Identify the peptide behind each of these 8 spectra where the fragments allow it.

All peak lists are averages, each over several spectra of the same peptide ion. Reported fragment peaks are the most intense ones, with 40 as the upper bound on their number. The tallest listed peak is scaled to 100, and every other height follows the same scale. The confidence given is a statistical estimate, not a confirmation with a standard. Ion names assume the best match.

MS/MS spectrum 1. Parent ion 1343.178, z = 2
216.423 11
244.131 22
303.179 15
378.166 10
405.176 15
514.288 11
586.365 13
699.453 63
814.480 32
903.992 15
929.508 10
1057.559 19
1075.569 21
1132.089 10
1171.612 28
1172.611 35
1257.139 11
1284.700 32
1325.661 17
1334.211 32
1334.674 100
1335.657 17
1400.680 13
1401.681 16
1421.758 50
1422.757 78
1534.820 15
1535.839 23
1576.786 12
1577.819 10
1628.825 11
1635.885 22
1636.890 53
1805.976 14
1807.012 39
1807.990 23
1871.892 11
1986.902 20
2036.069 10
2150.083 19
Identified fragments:
m/z 303.18: y2
m/z 405.18: b4-H2O
m/z 586.37: y5
m/z 699.45: y6
m/z 814.48: y7
m/z 929.51: y8
m/z 1057.56: y10
m/z 1075.57: y20++
m/z 1132.09: y21++
m/z 1171.61: y11
m/z 1172.61: y11 13C
m/z 1257.14: y23++
m/z 1284.70: y12
m/z 1334.67: precursor-NH3++
m/z 1401.68: b13
m/z 1421.76: y13
m/z 1422.76: y13 13C
m/z 1534.82: y14
m/z 1535.84: y14 13C
m/z 1628.83: b15
m/z 1635.89: y15
m/z 1805.98: y17
m/z 1871.89: b18
m/z 1986.90: b19
m/z 2036.07: y19
m/z 2150.08: y20
Peptide matches:
* ATYSINN(deam)DGITLHLNGADDLGLIQR | 0.55
* ATYSIN(deam)NDGITLHLNGADDLGLIQR | 0.25
* ATYSINNDGITLHLN(deam)GADDLGLIQR | 0.20

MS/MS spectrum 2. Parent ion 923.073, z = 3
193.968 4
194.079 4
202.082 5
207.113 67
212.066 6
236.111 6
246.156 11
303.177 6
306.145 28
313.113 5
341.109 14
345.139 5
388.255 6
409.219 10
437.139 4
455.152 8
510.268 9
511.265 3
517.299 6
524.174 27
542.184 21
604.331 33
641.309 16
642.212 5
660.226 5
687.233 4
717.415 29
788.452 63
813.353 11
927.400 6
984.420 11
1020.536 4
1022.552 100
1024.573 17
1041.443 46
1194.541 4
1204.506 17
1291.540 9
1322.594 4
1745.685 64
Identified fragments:
m/z 246.16: y2
m/z 409.22: y3
m/z 510.27: y4
m/z 511.27: y4 13C
m/z 641.31: y5
m/z 813.35: y7
m/z 927.40: y8
m/z 984.42: y9
m/z 1041.44: y10
m/z 1204.51: y11
m/z 1291.54: y12
Peptide matches:
* AVGLHYFSKGN(deam)GEDSYGGNGDMTYAR | 0.90
Explained intensity: 21%

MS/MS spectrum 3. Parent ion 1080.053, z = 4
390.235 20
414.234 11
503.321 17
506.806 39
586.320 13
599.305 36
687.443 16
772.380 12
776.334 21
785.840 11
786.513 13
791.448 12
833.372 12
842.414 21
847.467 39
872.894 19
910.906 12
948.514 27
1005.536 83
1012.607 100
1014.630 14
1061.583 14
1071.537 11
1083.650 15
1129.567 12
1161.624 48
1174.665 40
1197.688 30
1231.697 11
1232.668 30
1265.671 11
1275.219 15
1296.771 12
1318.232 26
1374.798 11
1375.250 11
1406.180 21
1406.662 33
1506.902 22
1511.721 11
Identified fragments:
m/z 390.24: y4
m/z 414.23: b4
m/z 503.32: y5
m/z 506.81: y10++
m/z 586.32: b6
m/z 687.44: y7
m/z 772.38: b8
m/z 776.33: b15-H2O++
m/z 786.51: y8
m/z 833.37: b16-NH3++
m/z 1012.61: y10
m/z 1083.65: y11
m/z 1174.67: y24++
m/z 1197.69: y12
m/z 1296.77: y13
m/z 1318.23: y27++
m/z 1374.80: y28++
m/z 1406.18: b28++
m/z 1406.66: b28++ 13C
m/z 1506.90: y15
Peptide matches:
* DGKLTAGEM(ox)QGGC(cam)FTISSIGGLGTTHFAPIVNAPEVAILGVSK | 0.90
Explained intensity: 52%

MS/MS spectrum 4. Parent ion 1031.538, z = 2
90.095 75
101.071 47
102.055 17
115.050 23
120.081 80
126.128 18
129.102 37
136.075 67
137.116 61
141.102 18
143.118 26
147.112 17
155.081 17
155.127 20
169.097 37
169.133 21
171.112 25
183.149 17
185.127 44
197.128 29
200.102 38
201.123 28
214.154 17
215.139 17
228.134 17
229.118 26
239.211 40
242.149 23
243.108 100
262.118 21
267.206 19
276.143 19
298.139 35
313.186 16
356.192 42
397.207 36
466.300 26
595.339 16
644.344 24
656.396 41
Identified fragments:
m/z 101.07: imm Q
m/z 102.06: imm E
m/z 120.08: imm F
m/z 129.10: y1-H2O
m/z 147.11: y1
m/z 656.40: y6
Peptide matches:
* (ac)-AQIFNFSSGPAMLPAEVLK | 0.55
* AGADPVRVRQALM(ox)GGFASSR | 0.10

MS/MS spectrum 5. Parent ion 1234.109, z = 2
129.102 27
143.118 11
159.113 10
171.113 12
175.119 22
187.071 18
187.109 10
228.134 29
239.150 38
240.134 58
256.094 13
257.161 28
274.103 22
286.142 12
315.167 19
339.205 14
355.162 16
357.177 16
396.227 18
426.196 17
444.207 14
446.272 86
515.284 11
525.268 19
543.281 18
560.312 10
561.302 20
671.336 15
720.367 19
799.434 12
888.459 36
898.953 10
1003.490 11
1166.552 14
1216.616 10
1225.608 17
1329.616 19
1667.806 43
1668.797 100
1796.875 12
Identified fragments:
m/z 143.12: a2
m/z 159.11: SV-CO internal
m/z 171.11: b2
m/z 175.12: y1
m/z 187.07: GE internal
m/z 187.11: SV internal
m/z 228.13: b3
m/z 256.09: GES-H2O internal
m/z 257.16: QK internal
m/z 274.10: GES internal
m/z 286.14: VGE internal
m/z 315.17: SVQ internal
m/z 357.18: b4
m/z 426.20: b5-H2O
m/z 444.21: b5
m/z 446.27: y4
m/z 515.28: a6
m/z 525.27: b6-H2O
m/z 543.28: b6
m/z 561.30: y5
m/z 671.34: b7
m/z 799.43: b8
m/z 888.46: y8
m/z 898.95: y15++
m/z 1003.49: y9
m/z 1166.55: y10
m/z 1225.61: precursor-NH3++
m/z 1329.62: y11
m/z 1668.80: y14
m/z 1796.88: y15
Peptide matches:
* AVGESVQKPLEYYDNNVN(deam)GTLR | 0.95
Explained intensity: 72%

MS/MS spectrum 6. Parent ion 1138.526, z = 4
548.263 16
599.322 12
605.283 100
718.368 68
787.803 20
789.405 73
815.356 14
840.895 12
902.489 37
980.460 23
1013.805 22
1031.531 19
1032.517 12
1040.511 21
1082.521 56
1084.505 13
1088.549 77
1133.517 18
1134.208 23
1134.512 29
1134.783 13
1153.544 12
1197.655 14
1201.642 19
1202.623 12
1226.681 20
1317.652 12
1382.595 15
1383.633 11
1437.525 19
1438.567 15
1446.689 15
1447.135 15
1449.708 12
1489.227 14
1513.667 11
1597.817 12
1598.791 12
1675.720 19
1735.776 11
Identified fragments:
m/z 787.80: b12++
m/z 815.36: y7
m/z 980.46: b24+++
m/z 1082.52: y10
m/z 1084.51: y20-NH3++
m/z 1133.52: b28+++
m/z 1134.51: b18++
m/z 1153.54: y11
m/z 1382.60: y13
m/z 1437.53: b11
m/z 1489.23: y27++
m/z 1513.67: y14
Peptide matches:
* DGQDC(cam)ERW(ox)NM(ox)LHPLETPRVPYIAQVMNDAPAVASTDYMK | 0.55

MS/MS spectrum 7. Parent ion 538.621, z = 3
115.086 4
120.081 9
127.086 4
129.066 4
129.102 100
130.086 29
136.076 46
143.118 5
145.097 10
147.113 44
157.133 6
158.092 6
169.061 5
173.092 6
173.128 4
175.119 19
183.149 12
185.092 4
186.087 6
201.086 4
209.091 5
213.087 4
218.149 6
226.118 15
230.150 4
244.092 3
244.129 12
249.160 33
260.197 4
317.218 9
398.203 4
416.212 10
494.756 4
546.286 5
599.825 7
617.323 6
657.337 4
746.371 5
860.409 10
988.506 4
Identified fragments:
m/z 129.10: y1-H2O
m/z 130.09: y1-NH3
m/z 145.10: a2
m/z 147.11: y1
m/z 173.09: b2
m/z 260.20: y2
m/z 317.22: y3
m/z 398.20: b4-H2O
m/z 416.21: b4
m/z 494.76: y9++
m/z 546.29: y5
m/z 599.83: y11++
m/z 617.32: y6
m/z 657.34: y12++
m/z 746.37: y7
m/z 860.41: y8
m/z 988.51: y9
Peptide matches:
* ATKDPIKNEANN(deam)GLK | 0.90
* ATKDPIKNEAN(deam)NGLK | 0.05
Explained intensity: 54%

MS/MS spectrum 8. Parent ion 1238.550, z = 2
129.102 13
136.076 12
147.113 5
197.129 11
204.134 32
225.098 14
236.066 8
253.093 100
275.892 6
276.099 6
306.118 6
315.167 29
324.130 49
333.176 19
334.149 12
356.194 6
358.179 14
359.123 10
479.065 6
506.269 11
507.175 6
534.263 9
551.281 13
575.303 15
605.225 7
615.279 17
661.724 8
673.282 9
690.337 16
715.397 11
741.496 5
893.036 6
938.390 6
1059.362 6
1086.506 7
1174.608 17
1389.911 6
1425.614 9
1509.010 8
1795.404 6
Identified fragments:
m/z 129.10: y1-H2O
m/z 136.08: imm Y
m/z 147.11: y1
m/z 204.13: y2
m/z 225.10: a2
m/z 253.09: b2
m/z 276.10: M(ox)Q internal
m/z 306.12: b3-H2O
m/z 315.17: y3-H2O
m/z 324.13: b3
m/z 333.18: y3
m/z 356.19: INQ internal
m/z 358.18: PLM(ox) internal
m/z 506.27: a5
m/z 534.26: b5
m/z 575.30: y5
m/z 615.28: PLM(ox)QE internal
m/z 690.34: y6
m/z 1425.61: y13
Peptide matches:
* DHAPLM(ox)QEINQTGGYN(deam)DEIEGK | 0.70
* DHAPLM(ox)QEIN(deam)QTGGYNDEIEGK | 0.20

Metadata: organism=Escherichia coli. Precursors were fragmented using HCD.